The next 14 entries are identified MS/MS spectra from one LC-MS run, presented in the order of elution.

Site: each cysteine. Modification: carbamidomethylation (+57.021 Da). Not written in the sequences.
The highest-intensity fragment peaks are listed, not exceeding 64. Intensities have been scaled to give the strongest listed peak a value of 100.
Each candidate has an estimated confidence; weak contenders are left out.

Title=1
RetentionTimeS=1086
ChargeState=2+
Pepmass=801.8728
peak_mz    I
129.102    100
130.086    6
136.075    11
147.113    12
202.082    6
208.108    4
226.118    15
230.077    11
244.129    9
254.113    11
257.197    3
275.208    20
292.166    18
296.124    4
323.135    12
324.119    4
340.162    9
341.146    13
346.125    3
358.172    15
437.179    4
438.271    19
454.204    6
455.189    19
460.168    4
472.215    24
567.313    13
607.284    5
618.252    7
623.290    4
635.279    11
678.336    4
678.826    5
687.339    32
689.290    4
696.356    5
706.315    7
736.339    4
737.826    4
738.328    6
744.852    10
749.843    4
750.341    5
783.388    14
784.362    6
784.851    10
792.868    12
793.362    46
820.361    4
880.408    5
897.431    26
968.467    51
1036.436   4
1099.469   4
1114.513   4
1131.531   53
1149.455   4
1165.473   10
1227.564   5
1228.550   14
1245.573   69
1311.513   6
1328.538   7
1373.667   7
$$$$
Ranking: {"NDKNYANSEEYKK": 0.99}
Modified residues: none | Observed mass: 1601.731 Da
Ions assigned: 129.10 [y1-H2O+], 1245.57 [y10+], 1131.53 [y9+], 968.47 [y8+], 793.36 [prec-NH3++], 687.34 [y11++], 897.43 [y7+], 472.22 [b4+], 275.21 [y2+], 455.19 [b4-NH3+], 438.27 [y3+], 292.17 [internal YK], 358.17 [b3+], 783.39 [y6+], 1228.55 [y10-NH3+], 341.15 [b3-NH3+], 567.31 [y4+], 147.11 [y1+], 792.87 [prec-H2O++], 136.08 [Y immonium], 230.08 [b2+], 635.28 [b5+], 1165.47 [b10+], 744.85 [y12++], 244.13 [internal DK], 340.16 [b3-H2O+], 706.32 [b6+], 1328.54 [b11+], 1373.67 [y11+], 618.25 [b5-NH3+], 130.09 [y1-NH3+], 202.08 [a2+], 1311.51 [b11-NH3+], 678.83 [y11-NH3++], 1227.56 [y10-H2O+], 696.36 [y5+], 880.41 [y7-NH3+], 607.28 [a5+], 460.17 [internal NSEE], 689.29 [b6-NH3+], 820.36 [b7+], 1114.51 [y9-NH3+], 736.34 [y12-NH3++], 1036.44 [b9+], 623.29 [y10++], 346.13 [internal SEE], 257.20 [y2-H2O+]

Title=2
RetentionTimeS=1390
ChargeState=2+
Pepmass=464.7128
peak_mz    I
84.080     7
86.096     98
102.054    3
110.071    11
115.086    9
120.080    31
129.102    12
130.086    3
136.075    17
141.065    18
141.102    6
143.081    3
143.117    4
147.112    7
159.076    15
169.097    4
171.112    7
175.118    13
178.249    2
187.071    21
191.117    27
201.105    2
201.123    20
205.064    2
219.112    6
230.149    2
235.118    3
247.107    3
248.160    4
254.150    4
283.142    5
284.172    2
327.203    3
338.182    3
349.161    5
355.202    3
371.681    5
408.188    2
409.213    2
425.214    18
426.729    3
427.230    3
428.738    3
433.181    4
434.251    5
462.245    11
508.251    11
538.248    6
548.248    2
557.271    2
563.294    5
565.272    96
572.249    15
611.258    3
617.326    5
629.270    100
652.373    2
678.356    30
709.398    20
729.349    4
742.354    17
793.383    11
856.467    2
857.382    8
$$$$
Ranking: {"ADIGM(+15.99)SYR": 0.99}
Modified residues: oxidation on M5 | Observed mass: 927.411 Da
Ions assigned: 629.27 [y5+], 86.10 [L/I immonium], 565.27 [y5-CH4SO+], 678.36 [y6-CH4SO+], 187.07 [b2+], 425.21 [y3+], 742.35 [y6+], 136.08 [Y immonium], 572.25 [y4+], 159.08 [a2+], 175.12 [y1+], 793.38 [y7-CH4SO+], 508.25 [y4-CH4SO+], 857.38 [y7+], 171.11 [internal IG], 371.68 [y6++], 143.12 [internal IG-CO], 338.18 [y2+], 611.26 [y5-H2O+], 205.06 [internal GM(+15.99)], 408.19 [y3-NH3+]

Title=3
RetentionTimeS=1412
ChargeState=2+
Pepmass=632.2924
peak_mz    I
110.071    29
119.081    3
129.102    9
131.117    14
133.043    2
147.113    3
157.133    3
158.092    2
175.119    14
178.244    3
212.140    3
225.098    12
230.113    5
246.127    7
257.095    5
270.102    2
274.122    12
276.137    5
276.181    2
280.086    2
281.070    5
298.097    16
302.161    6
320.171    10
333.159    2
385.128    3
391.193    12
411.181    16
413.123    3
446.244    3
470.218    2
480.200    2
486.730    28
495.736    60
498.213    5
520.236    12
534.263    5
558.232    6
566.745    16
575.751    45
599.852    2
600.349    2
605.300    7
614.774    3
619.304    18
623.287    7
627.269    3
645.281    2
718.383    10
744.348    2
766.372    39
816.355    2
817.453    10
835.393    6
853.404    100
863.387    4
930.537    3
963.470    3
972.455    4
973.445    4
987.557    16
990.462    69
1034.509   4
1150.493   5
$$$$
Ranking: {"ICHSFVESER": 0.99}
Modified residues: only the fixed ones | Observed mass: 1262.570 Da
Ions assigned: 853.40 [y7+], 990.46 [y8+], 495.74 [y8++], 575.75 [y9++], 766.37 [y6+], 110.07 [H immonium], 486.73 [y8-H2O++], 619.30 [y5+], 298.10 [internal CH], 411.18 [b3+], 566.75 [y9-H2O++], 175.12 [y1+], 225.10 [internal HS], 391.19 [y3+], 520.24 [y4+], 274.12 [b2+], 246.13 [a2+], 623.29 [prec-H2O++], 835.39 [y7-H2O+], 498.21 [b4+], 1150.49 [y9+], 972.46 [y8-H2O+], 973.45 [y8-NH3+], 385.13 [internal CHS], 627.27 [b5-H2O+], 158.09 [y1-NH3+], 470.22 [a4+], 744.35 [b6+], 645.28 [b5+], 270.10 [internal CH-CO], 480.20 [b4-H2O+], 133.04 [C(cam) immonium]

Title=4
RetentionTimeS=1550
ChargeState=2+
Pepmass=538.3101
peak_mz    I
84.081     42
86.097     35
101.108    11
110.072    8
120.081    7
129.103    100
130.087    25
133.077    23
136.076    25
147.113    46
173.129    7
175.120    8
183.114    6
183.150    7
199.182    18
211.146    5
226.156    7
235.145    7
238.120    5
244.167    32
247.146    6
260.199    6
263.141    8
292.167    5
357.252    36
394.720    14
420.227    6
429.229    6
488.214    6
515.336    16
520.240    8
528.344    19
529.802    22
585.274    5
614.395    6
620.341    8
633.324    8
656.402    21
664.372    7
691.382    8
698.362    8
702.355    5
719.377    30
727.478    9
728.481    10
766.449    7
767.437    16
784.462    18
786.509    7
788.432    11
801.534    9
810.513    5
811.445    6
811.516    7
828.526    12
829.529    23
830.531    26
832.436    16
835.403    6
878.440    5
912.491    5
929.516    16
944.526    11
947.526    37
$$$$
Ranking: {"KYQGLEPLK": 0.99}
Modified residues: none | Observed mass: 1074.606 Da
Ions assigned: 129.10 [y1-H2O+], 147.11 [y1+], 84.08 [K-NH3 immonium], 947.53 [y8+], 357.25 [y3+], 86.10 [L/I immonium], 719.38 [b6+], 130.09 [y1-NH3+], 136.08 [Y immonium], 529.80 [prec-NH3++], 656.40 [y6+], 784.46 [y7+], 767.44 [y7-NH3+], 929.52 [b8+], 101.11 [a1+], 691.38 [a6+], 766.45 [y7-H2O+], 260.20 [y2+], 420.23 [b3+], 702.36 [b6-NH3+], 292.17 [b2+], 912.49 [b8-NH3+]

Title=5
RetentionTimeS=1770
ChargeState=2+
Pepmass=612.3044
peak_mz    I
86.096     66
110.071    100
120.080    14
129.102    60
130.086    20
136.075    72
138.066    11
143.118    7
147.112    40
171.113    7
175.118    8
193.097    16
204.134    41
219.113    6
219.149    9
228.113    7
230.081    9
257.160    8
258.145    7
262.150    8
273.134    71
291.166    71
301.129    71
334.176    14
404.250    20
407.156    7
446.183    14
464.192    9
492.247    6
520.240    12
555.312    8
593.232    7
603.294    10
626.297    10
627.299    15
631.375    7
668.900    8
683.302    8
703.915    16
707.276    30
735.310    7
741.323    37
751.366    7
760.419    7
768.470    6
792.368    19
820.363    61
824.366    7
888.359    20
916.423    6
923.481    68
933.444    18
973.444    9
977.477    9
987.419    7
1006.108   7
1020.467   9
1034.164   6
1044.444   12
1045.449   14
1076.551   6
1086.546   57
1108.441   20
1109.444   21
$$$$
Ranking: {"HYYENLISGK": 0.99}
Modified residues: none | Observed mass: 1222.594 Da
Ions assigned: 110.07 [H immonium], 136.08 [Y immonium], 291.17 [y3+], 301.13 [b2+], 273.13 [a2+], 923.48 [y8+], 86.10 [L/I immonium], 820.36 [b6+], 129.10 [y1-H2O+], 1086.55 [y9+], 204.13 [y2+], 147.11 [y1+], 707.28 [b5+], 130.09 [y1-NH3+], 404.25 [y4+], 792.37 [a6+], 933.44 [b7+], 446.18 [b3-H2O+], 520.24 [internal YENL], 603.29 [prec-H2O++], 464.19 [b3+], 593.23 [b4+], 258.15 [internal ISG], 760.42 [y7+], 407.16 [internal YEN], 631.38 [y6+], 916.42 [b7-NH3+]

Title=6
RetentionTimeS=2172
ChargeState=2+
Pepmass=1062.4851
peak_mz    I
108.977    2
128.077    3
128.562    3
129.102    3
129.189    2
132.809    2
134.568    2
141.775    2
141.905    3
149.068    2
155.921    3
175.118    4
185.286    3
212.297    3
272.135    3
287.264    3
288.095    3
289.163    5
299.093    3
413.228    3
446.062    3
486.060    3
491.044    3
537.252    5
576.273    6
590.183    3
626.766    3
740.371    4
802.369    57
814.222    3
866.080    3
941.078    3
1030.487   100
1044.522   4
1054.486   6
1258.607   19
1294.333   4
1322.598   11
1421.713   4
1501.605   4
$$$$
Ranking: {"GVEVGYM(+15.99)LADRDPETGENR": 0.90}
Modified residues: oxidation on M7 | Observed mass: 2122.956 Da
Ions assigned: 1030.49 [prec-CH4SO++], 802.37 [y7+], 1258.61 [b12-CH4SO+], 1322.60 [b12+], 576.27 [y5+], 289.16 [y2+], 537.25 [y9++], 175.12 [y1+], 272.14 [y2-NH3+], 129.10 [a2+]

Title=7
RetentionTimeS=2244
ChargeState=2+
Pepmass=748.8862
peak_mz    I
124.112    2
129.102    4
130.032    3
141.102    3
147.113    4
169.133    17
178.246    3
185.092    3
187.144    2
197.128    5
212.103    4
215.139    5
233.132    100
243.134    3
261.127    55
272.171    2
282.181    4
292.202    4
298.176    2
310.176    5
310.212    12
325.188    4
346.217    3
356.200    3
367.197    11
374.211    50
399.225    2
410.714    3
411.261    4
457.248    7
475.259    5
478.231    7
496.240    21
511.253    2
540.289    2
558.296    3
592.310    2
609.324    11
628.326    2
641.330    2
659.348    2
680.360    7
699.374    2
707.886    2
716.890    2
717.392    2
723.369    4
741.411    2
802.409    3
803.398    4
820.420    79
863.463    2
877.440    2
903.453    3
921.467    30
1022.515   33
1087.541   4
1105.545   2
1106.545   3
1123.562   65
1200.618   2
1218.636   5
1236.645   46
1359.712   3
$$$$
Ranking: {"M(+15.99)ILTTTPNIEGYK": 0.99}
Modified residues: oxidation on M1 | Observed mass: 1495.758 Da
Ions assigned: 233.13 [a2+], 820.42 [y7+], 1123.56 [y10+], 261.13 [b2+], 374.21 [b3+], 1236.65 [y11+], 1022.52 [y9+], 921.47 [y8+], 496.24 [y4+], 310.21 [b3-CH4SO+], 367.20 [y3+], 609.32 [y5+], 457.25 [b4-H2O+], 478.23 [y4-H2O+], 197.13 [b2-CH4SO+], 475.26 [b4+], 310.18 [y2+], 1218.64 [y11-H2O+], 215.14 [internal LT], 212.10 [internal PN], 803.40 [y7-NH3+], 129.10 [y1-H2O+], 325.19 [internal PNI], 147.11 [y1+], 723.37 [y6+], 411.26 [b4-CH4SO+], 802.41 [y7-H2O+], 558.30 [b5-H2O+], 356.20 [b3-H2O+], 903.45 [y8-H2O+], 410.71 [y7++], 346.22 [a3+], 243.13 [internal IE], 1106.55 [y10-NH3+], 1105.55 [y10-H2O+], 659.35 [b6-H2O+], 511.25 [internal PNIEG], 717.39 [prec-CH4SO++ iso1], 187.14 [internal LT-CO], 716.89 [prec-CH4SO++]

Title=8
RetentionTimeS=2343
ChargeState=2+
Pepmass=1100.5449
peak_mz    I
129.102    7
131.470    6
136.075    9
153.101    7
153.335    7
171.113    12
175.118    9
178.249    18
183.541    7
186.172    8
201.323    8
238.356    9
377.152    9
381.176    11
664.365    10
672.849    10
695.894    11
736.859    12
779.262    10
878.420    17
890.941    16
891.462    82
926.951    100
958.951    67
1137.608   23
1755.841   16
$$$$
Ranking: {"VALPPGEHM(+15.99)DFVPGSYAQIR": 0.90}
Modified residues: oxidation on M9 | Observed mass: 2199.075 Da
Ions assigned: 926.95 [y17-CH4SO++], 891.46 [y8+], 958.95 [y17++], 1137.61 [y10+], 1755.84 [y16-CH4SO+], 171.11 [b2+], 381.18 [internal PPGE], 664.37 [b7+], 175.12 [y1+], 136.08 [Y immonium], 153.10 [b2-H2O+]

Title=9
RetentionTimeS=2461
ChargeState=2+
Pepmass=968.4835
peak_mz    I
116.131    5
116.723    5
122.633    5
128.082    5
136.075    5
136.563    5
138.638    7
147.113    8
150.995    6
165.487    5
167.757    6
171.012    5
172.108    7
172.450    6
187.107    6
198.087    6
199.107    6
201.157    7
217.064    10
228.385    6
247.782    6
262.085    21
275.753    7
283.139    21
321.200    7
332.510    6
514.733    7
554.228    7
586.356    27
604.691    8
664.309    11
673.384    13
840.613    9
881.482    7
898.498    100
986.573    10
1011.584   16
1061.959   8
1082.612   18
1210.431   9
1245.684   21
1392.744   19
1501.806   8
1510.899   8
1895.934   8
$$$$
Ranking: {"M(+15.99)NPGQFYALPQSPQTLK": 0.99}
Modified residues: oxidation on M1 | Observed mass: 1934.952 Da
Ions assigned: 898.50 [y8+], 586.36 [y5+], 1245.68 [y11+], 283.14 [internal PGQ], 262.09 [b2+], 1392.74 [y12+], 1082.61 [y10+], 1011.58 [y9+], 673.38 [y6+], 664.31 [internal PGQFYA], 147.11 [y1+], 881.48 [y8-NH3+], 198.09 [b2-CH4SO+], 136.08 [Y immonium]

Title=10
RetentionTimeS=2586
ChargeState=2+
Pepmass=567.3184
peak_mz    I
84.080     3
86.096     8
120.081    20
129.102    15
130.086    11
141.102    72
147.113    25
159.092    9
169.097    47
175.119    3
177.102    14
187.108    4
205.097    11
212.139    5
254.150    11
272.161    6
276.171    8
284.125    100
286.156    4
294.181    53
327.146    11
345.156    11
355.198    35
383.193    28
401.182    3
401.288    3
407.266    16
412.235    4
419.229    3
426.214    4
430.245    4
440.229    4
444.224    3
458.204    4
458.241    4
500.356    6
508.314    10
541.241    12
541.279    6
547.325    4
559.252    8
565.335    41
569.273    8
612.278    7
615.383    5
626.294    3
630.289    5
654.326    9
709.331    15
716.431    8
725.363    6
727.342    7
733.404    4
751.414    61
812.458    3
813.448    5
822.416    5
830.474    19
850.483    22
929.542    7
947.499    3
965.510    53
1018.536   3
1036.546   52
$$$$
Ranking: {"GFVNTDVLLR": 0.90}
Modified residues: none | Observed mass: 1132.622 Da
Ions assigned: 120.08 [F immonium], 830.47 [y7+], 177.10 [a2+], 205.10 [b2+], 276.17 [a3+], 716.43 [y6+], 86.10 [L/I immonium], 929.54 [y8+], 500.36 [y4+], 615.38 [y5+], 813.45 [y7-NH3+], 286.16 [b3-H2O+], 401.18 [b4-NH3+], 175.12 [y1+], 812.46 [y7-H2O+], 401.29 [y3+]

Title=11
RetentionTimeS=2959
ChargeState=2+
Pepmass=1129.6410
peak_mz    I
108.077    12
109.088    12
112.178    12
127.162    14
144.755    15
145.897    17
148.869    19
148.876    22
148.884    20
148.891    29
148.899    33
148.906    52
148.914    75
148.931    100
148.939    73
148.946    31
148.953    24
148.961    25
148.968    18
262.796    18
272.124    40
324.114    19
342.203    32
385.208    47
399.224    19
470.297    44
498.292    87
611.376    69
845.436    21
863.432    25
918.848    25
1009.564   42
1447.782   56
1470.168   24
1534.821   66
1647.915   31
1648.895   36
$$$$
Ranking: {"GVDLLIISPNQVHSITPVIDK": 0.90}
Modified residues: none | Observed mass: 2257.267 Da
Ions assigned: 498.29 [b5+], 611.38 [b6+], 1534.82 [y14+], 1447.78 [y13+], 385.21 [b4+], 470.30 [a5+], 1009.56 [y9+], 272.12 [b3+], 342.20 [internal DLL], 1647.92 [y15+], 399.22 [internal SITP]

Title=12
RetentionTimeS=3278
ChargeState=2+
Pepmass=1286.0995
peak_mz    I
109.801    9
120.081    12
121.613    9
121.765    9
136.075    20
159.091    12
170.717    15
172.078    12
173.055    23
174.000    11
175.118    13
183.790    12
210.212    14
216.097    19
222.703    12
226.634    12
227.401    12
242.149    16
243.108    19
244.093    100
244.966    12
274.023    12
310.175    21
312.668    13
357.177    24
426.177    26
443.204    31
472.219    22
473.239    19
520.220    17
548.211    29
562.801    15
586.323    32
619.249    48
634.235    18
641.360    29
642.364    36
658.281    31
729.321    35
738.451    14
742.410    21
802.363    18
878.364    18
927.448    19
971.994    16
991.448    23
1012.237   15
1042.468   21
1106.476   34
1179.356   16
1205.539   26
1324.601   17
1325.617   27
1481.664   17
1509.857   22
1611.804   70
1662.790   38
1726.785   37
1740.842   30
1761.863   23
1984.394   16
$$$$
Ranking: {"DGAIFNGAVGSTLYVDEM(+15.99)ELYYK": 0.99}
Modified residues: oxidation on M18 | Observed mass: 2570.184 Da
Ions assigned: 244.09 [b3+], 1662.79 [y14-CH4SO+], 1726.79 [y14+], 729.32 [b8-NH3+], 1106.48 [y8+], 586.32 [y4+], 658.28 [b7-NH3+], 1205.54 [y9+], 357.18 [b4+], 1761.86 [y15-CH4SO+], 991.45 [y7+], 173.06 [b2+], 310.18 [y2+], 1042.47 [y8-CH4SO+], 136.08 [Y immonium], 927.45 [y7-CH4SO+], 243.11 [internal NGA], 216.10 [a3+], 473.24 [y3+], 242.15 [internal GAI], 120.08 [F immonium]

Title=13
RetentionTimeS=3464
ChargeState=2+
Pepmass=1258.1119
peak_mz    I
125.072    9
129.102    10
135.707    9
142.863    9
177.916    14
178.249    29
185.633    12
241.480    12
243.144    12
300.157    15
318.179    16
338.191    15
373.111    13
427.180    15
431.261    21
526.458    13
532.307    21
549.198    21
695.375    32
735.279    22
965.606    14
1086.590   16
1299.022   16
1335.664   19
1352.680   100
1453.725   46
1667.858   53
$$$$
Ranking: {"TNAM(+15.99)DWITLTPNFGLEYTLGNK": 0.90}
Modified residues: oxidation on M4 | Observed mass: 2514.209 Da
Ions assigned: 1352.68 [y12+], 1667.86 [y15+], 1453.73 [y13+], 695.38 [y6+], 735.28 [b6+], 532.31 [y5+], 431.26 [y4+], 549.20 [b5+], 1335.66 [y12-NH3+], 318.18 [y3+], 300.16 [internal GLE], 243.14 [y2-H2O+], 129.10 [y1-H2O+]

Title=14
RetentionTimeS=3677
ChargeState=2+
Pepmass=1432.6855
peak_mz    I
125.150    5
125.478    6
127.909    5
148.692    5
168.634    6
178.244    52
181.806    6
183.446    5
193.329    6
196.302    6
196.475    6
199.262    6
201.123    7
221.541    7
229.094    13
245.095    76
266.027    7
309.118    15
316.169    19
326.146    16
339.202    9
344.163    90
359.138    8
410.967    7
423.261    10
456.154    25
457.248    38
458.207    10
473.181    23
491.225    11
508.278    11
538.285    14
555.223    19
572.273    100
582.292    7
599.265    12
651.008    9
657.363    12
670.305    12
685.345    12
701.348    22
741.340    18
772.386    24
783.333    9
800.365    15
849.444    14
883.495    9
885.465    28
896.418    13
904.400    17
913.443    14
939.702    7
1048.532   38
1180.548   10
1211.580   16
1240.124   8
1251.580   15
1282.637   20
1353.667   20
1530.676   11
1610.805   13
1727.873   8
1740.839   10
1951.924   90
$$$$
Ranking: {"NNPM(+15.99)VIDIPDESGIAAYYLAYDYLK": 0.99}
Modified residues: oxidation on M4 | Observed mass: 2863.356 Da
Ions assigned: 572.27 [internal PM(+15.99)VID], 344.16 [internal PM(+15.99)V], 1951.92 [y17+], 245.10 [internal PM(+15.99)], 457.25 [internal PM(+15.99)VI], 1048.53 [y8+], 885.47 [y7+], 456.15 [b4-NH3+], 772.39 [y6+], 473.18 [b4+], 701.35 [y5+], 1282.64 [y10+], 1353.67 [y11+], 555.22 [b5-NH3+], 326.15 [b3+], 1211.58 [y9+], 800.37 [b7+], 309.12 [b3-NH3+], 913.44 [b8+], 849.44 [b8-CH4SO+], 538.29 [y4+], 229.09 [b2+], 896.42 [b8-NH3+], 1610.81 [y14+], 599.27 [internal PDESGI], 458.21 [internal NPM(+15.99)V], 423.26 [y3+], 783.33 [b7-NH3+], 359.14 [internal NPM(+15.99)]

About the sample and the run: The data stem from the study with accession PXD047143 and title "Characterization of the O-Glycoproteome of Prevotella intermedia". The specimen is from Prevotella intermedia ATCC 25611 = DSM 20706. Prevotella intermedia was fractionated into membrane, soluble, detergent-extracted inner membrane and outer membrane vesicle samples to characterise its O-glycoproteome. Some membrane and vesicle samples were partially deglycosylated with trifluoromethanesulfonic acid. Proteins were separated by SDS-PAGE into 12 gel segments, digested and analysed by LC-MS/MS. Experimental condition: strain: ATCC 25611. Enzyme: trypsin. Spectra from Orbitrap Fusion Lumos.